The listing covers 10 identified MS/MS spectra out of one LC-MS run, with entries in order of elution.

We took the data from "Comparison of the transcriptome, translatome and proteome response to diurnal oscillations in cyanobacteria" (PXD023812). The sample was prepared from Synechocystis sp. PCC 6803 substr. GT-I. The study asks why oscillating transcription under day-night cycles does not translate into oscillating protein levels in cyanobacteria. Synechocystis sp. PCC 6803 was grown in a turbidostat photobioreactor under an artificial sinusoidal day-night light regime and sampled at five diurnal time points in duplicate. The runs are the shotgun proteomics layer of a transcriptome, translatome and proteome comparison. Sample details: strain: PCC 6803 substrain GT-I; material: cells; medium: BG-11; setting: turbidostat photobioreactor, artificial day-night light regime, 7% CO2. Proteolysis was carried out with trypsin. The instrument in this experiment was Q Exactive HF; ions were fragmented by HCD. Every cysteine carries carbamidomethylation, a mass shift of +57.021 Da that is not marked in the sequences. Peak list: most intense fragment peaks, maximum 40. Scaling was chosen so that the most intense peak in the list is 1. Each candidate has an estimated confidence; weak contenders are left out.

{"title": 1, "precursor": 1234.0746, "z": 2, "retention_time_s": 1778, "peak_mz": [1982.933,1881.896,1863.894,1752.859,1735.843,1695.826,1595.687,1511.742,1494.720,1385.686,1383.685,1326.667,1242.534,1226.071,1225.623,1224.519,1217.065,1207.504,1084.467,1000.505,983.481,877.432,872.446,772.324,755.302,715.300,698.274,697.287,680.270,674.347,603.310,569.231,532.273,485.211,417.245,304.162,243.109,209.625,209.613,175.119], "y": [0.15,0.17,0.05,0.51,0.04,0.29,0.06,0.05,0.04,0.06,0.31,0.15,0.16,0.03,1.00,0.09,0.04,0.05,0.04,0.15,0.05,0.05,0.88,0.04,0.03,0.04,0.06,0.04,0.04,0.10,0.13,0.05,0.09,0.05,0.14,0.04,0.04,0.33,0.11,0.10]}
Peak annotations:
  175.12 y1
  304.16 y2
  417.25 y3
  532.27 y4
  603.31 y5
  674.35 y6
  872.45 y8
  1000.51 y9
  1225.62 y11
  1326.67 y12
  1383.69 y13
  1511.74 y14
  1695.83 y16
  1752.86 y17
  1881.90 y18
  1982.93 y19
  243.11 b3
  485.21 b5
  715.30 b7
  772.32 b8
  1084.47 b11
  1242.53 b13
  983.48 y9-NH3
  1494.72 y14-NH3
  1863.89 y18-H2O
  569.23 b6-NH3
  697.29 b7-H2O
  698.27 b7-NH3
  755.30 b8-NH3
  1224.52 b13-H2O
Best candidate: GNANQTEGPSQGTPQQPTAADLER
Assignment confidence: secure, 99%
Lower-ranked matches: none
Mods: none | Calculated mass: 2466.1371 Da | Error: -1.0 ppm | Backbone bonds with an ion: 17 of 23 | Protein's organism: Synechocystis sp.

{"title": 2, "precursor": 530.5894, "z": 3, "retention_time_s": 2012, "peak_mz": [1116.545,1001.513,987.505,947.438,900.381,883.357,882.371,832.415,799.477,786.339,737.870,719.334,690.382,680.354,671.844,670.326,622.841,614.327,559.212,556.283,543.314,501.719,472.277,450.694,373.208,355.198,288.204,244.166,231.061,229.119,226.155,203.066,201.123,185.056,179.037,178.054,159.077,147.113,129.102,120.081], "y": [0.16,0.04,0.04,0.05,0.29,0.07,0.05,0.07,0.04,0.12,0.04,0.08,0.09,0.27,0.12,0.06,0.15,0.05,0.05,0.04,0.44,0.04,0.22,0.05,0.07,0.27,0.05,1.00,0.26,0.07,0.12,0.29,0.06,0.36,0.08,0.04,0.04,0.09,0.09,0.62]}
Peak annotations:
  147.11 y1
  244.17 y2
  373.21 y3
  472.28 y4
  543.31 y5
  690.38 y6
  622.84 y11++
  680.35 y12++
  737.87 y13++
  231.06 b2
  559.21 b5
  786.34 b7
  900.38 b8
  450.69 b8++
  129.10 y1-H2O
  226.16 y2-H2O
  355.20 y3-H2O
  614.33 y11-NH3++
  671.84 y12-NH3++
  882.37 b8-H2O
  883.36 b8-NH3
  203.07 a2
  201.12 int VE-CO
  229.12 int VE
  120.08 immonium F
Best candidate: DDDGRLNNFAVEPK
Assignment confidence: secure, 99%
Lower-ranked matches: none
Mods: none | Calculated mass: 1588.7481 Da | Error: -1.1 ppm | Backbone bonds with an ion: 11 of 13 | Protein's organism: Synechocystis sp.

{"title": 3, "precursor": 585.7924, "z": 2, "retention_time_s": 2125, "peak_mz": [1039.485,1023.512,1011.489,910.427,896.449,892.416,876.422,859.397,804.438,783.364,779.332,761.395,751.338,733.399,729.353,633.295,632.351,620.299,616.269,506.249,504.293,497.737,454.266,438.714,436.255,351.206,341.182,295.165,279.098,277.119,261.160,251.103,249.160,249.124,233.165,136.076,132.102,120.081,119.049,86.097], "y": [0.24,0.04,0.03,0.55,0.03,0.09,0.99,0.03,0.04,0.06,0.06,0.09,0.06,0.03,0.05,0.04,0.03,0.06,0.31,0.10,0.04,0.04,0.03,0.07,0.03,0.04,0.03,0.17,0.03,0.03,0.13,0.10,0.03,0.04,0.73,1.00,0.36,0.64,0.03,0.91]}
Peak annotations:
  132.10 y1
  295.17 y2
  910.43 y7
  1023.51 y8
  261.16 b2
  504.29 b4
  632.35 b5
  761.40 b6
  876.42 b7
  438.71 b7++
  1039.49 b8
  892.42 y7-H2O
  859.40 b7-NH3
  233.17 a2
  733.40 a6
  1011.49 a8
  251.10 int DY-CO
  279.10 int DY
  86.10 immonium L/I
  120.08 immonium F
  136.08 immonium Y
Best candidate: FISRQEDYI
Assignment confidence: secure, 99%
Lower-ranked matches: none
Mods: none | Calculated mass: 1169.5717 Da | Error: -1.2 ppm | Backbone bonds with an ion: 7 of 8 | Protein's organism: Synechocystis sp.

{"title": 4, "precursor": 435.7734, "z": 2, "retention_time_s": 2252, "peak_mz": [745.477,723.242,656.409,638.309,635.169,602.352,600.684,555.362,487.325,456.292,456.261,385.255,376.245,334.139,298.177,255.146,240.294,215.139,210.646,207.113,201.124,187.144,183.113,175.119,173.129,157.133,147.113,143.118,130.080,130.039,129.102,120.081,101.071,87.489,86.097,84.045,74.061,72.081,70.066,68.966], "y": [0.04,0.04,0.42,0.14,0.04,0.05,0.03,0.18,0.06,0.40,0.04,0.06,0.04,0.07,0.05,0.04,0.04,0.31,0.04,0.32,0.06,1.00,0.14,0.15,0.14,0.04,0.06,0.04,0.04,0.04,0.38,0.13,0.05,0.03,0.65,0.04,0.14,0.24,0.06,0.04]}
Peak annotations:
  175.12 y1
  385.26 y3
  456.29 y4
  555.36 y5
  656.41 y6
  215.14 b2
  255.15 y2-NH3
  376.25 y7-H2O++
  298.18 b3-H2O
  74.06 a1
  187.14 a2
  173.13 int TV-CO
  183.11 int TV-H2O
  201.12 int TV
  70.07 immonium P
  72.08 immonium V
  86.10 immonium L/I
Best candidate: TLTVAIPR
Assignment confidence: secure, 99%
Lower-ranked matches: none
Mods: none | Calculated mass: 869.5335 Da | Error: -1.4 ppm | Backbone bonds with an ion: 5 of 7 | Protein's organism: Synechocystis sp.

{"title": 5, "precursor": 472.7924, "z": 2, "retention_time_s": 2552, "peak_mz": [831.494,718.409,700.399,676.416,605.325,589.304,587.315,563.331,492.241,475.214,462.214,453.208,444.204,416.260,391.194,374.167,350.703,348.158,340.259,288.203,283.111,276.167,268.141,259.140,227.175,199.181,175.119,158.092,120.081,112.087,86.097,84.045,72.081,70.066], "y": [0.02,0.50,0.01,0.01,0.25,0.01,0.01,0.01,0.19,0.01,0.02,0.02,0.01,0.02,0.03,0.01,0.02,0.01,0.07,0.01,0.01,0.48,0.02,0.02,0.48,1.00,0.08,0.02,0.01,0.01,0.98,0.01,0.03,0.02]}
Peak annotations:
  175.12 y1
  276.17 y2
  391.19 y3
  492.24 y4
  605.33 y5
  718.41 y6
  831.49 y7
  227.18 b2
  340.26 b3
  158.09 y1-NH3
  259.14 y2-NH3
  374.17 y3-NH3
  475.21 y4-NH3
  587.32 y5-H2O
  700.40 y6-H2O
  350.70 y6-H2O++
  199.18 a2
  86.10 immonium L/I
  112.09 immonium R-NH3
Best candidate: LILLTDTR
Assignment confidence: secure, 99%
Lower-ranked matches: none
Mods: none | Calculated mass: 943.5702 Da | Error: +0.0 ppm | Backbone bonds with an ion: 7 of 7 | Protein's organism: Synechocystis sp.

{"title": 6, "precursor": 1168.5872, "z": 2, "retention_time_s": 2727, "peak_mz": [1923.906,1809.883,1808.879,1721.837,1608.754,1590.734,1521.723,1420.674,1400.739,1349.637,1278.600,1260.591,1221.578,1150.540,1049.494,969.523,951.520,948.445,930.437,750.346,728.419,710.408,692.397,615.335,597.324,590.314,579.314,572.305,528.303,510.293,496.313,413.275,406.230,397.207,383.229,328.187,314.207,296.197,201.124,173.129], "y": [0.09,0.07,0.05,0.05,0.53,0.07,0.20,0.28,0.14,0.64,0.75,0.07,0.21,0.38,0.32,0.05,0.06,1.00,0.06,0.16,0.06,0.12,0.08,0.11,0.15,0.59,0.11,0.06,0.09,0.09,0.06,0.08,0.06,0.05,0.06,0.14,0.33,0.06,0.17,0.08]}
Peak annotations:
  406.23 y4
  590.31 y6
  750.35 y7
  948.45 y9
  1049.49 y10
  1150.54 y11
  1221.58 y12
  1278.60 y13
  1349.64 y14
  1420.67 y15
  1521.72 y16
  1608.75 y17
  1721.84 y18
  1808.88 y19
  1923.91 y20
  201.12 b2
  314.21 b3
  413.28 b4
  528.30 b5
  615.34 b6
  728.42 b7
  572.31 y6-H2O
  930.44 y9-H2O
  1260.59 y13-H2O
  1590.73 y17-H2O
  296.20 b3-H2O
  510.29 b5-H2O
  597.32 b6-H2O
  710.41 b7-H2O
  969.52 b10-H2O
  173.13 a2
  328.19 int LVD
  1809.88 y19 13C
Best candidate: SILVDSISTAAGATTPTCPSGTTK
Assignment confidence: secure, 99%
Lower-ranked matches: none
Mods: only the fixed ones | Calculated mass: 2335.1577 Da | Error: +0.9 ppm | Backbone bonds with an ion: 17 of 23 | Protein's organism: Synechocystis sp.

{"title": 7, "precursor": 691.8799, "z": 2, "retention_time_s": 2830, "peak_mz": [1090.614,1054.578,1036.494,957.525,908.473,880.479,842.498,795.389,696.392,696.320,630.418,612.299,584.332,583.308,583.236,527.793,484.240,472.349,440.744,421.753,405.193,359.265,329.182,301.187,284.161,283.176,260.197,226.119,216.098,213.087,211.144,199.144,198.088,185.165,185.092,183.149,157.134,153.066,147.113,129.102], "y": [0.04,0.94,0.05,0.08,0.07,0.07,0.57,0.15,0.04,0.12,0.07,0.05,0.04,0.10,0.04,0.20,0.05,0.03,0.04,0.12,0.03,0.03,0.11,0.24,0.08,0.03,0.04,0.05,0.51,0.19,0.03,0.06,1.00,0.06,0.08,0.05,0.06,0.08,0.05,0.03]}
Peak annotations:
  147.11 y1
  260.20 y2
  359.27 y3
  472.35 y4
  630.42 y6
  842.50 y8
  421.75 y8++
  957.53 y9
  1054.58 y10
  527.79 y10++
  584.33 y11++
  216.10 b3
  329.18 b4
  129.10 y1-H2O
  198.09 b3-H2O
  301.19 a4
  183.15 int LP-CO
  185.09 int PD-CO
  211.14 int LP
  213.09 int PD
  484.24 int PDSAL
  583.24 int PDPDSA
  583.31 int PDSALV
Best candidate: GSALPDPDSALVLK
Assignment confidence: secure, 99%
Lower-ranked matches: none
Mods: none | Calculated mass: 1381.7453 Da | Error: -0.0 ppm | Backbone bonds with an ion: 9 of 13 | Protein's organism: Synechocystis sp.

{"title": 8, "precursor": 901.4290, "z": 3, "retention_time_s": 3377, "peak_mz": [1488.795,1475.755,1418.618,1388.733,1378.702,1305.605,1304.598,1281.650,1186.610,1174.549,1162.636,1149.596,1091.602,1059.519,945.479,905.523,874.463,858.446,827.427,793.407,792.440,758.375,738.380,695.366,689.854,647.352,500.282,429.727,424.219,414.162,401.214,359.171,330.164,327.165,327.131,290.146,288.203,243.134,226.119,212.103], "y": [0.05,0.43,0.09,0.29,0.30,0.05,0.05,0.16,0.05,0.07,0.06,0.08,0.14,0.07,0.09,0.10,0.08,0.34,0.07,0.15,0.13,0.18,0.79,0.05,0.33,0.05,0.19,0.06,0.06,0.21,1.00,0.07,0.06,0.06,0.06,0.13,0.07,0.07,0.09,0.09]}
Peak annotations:
  401.21 y3
  500.28 y4
  647.35 y5
  858.45 y7
  429.73 y7++
  945.48 y8
  1059.52 y9
  1174.55 y10
  1418.62 y12
  243.13 b2
  330.16 b3
  827.43 b8
  738.38 b7-H2O
  212.10 int PN
  359.17 int PNF
  414.16 int DNSP
Best candidate: IESLAQNALACLDEDNSPNFVPER
Assignment confidence: probable, 90%
Lower-ranked matches: none
Mods: only the fixed ones | Calculated mass: 2701.2654 Da | Error: -0.1 ppm | Backbone bonds with an ion: 11 of 23 | Protein's organism: Synechocystis sp.

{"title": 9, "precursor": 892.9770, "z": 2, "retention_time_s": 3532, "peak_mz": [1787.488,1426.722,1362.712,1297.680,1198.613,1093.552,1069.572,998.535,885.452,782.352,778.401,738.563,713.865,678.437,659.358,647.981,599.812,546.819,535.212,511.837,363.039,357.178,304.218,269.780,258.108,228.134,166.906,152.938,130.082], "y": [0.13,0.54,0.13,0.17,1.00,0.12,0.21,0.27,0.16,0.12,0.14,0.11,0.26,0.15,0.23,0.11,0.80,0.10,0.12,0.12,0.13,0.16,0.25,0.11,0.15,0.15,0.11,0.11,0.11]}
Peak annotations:
  659.36 b5
  885.45 b7
  998.54 b8
  1069.57 b9
  1198.61 b10
  599.81 b10++
  1297.68 b11
  1426.72 b12
  713.87 b12++
  228.13 int QV
  258.11 int EQ
  357.18 int VEQ
Best candidate: LREM[+15.9949]IPEIAEVEQVL
Assignment confidence: secure, 99%
Lower-ranked matches: none
Mods: oxidation on M4 | Calculated mass: 1783.9390 Da | Error: +0.3 ppm | Backbone bonds with an ion: 7 of 14 | Protein's organism: Synechocystis sp.

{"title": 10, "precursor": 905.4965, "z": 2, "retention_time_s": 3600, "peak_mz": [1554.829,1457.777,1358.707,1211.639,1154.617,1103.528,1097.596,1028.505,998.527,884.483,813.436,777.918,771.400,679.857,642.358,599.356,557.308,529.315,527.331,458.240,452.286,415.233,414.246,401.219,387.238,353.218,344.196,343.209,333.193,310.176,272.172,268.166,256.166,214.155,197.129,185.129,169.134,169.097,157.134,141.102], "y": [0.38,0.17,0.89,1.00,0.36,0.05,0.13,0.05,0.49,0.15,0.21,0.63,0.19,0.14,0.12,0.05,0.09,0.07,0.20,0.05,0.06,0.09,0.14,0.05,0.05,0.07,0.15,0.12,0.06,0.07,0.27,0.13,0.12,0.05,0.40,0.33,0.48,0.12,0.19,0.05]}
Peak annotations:
  272.17 y2
  343.21 y3
  414.25 y4
  527.33 y5
  642.36 y6
  771.40 y7
  884.48 y8
  998.53 y9
  1097.60 y10
  1154.62 y11
  1211.64 y12
  1358.71 y13
  679.86 y13++
  1457.78 y14
  1554.83 y15
  777.92 y15++
  813.44 y16++
  185.13 b2
  256.17 b3
  353.22 b4
  452.29 b5
  599.36 b6
  157.13 a2
  141.10 int AP-CO
  169.10 int AP
  169.13 int PV-CO
  197.13 int PV
  268.17 int APV
  344.20 int PVF
  401.22 int PVFG
  415.23 int APVF
  458.24 int PVFGG
  557.31 int PVFGGV
Best candidate: AIAPVFGGVNLEDIAAPR
Assignment confidence: secure, 99%
Lower-ranked matches: none
Mods: none | Calculated mass: 1808.9785 Da | Error: -0.0 ppm | Backbone bonds with an ion: 15 of 17 | Protein's organism: Synechocystis sp.